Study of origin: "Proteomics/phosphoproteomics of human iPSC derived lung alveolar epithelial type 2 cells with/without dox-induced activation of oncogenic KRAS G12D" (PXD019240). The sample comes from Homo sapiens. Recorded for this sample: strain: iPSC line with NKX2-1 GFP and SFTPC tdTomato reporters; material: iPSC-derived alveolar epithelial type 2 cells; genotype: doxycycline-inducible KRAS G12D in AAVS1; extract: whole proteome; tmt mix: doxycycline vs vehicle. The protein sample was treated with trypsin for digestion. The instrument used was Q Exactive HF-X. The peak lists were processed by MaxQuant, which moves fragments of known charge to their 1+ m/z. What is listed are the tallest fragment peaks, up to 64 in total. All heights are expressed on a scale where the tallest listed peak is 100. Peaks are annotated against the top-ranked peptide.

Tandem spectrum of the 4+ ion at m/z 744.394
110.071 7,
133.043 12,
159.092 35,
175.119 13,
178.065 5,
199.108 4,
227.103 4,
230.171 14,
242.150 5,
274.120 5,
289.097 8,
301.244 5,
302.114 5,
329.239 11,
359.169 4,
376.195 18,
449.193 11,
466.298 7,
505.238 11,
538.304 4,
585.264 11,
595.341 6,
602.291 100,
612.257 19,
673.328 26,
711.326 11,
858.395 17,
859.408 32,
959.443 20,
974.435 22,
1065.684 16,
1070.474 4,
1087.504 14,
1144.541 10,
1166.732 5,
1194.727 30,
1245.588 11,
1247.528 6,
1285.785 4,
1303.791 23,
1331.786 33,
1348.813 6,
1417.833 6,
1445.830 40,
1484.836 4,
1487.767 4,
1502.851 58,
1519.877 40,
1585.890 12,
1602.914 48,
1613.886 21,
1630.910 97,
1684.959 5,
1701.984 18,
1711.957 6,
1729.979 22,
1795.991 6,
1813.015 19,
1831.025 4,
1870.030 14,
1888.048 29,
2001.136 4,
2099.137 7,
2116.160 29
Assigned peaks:
imm(H): 110.071
imm(W): 159.092
y1: 175.119
PE-CO internal: 199.108
PE internal: 227.103
tag ion: 230.171
DW-CO internal: 274.120
a1: 301.244
DW internal: 302.114
b1: 329.239
y3-NH3: 359.169
y3: 376.195
b2: 466.298
y4: 505.238
y5-NH3: 585.264
b3: 595.341
y5: 602.291
y6: 673.328
y7: 859.408
y8: 974.435
b5: 1065.684
y10: 1144.541
a6: 1166.732
b6: 1194.727
y11: 1245.588
a7: 1303.791
b7: 1331.786
a8: 1417.833
b8: 1445.830
b9-H2O: 1484.836
b9: 1502.851
a10: 1602.914
b10-NH3: 1613.886
b10: 1630.910
a11: 1701.984
b11-H2O: 1711.957
b11: 1729.979
b12-H2O: 1813.015
b12: 1831.025
b13-H2O: 1870.030
b13: 1888.048
b14: 2001.136
b15-NH3: 2099.137
b15: 2116.160
Rank 1: [TMT6plex]-VHELK[TMT6plex]EHNGQVTGIDWAPESNR (firm, 99%)
Modified residues: a TMT 6/10/11-plex tag on the N-terminus and a TMT 6/10/11-plex tag on K5 | Share of listed intensity explained: 81% | Bond coverage: 19 of 21 | Protein's organism: Homo sapiens | Precursor neutral mass: 2973.547 Da | Order taken from the database: L4-K5, S20-N21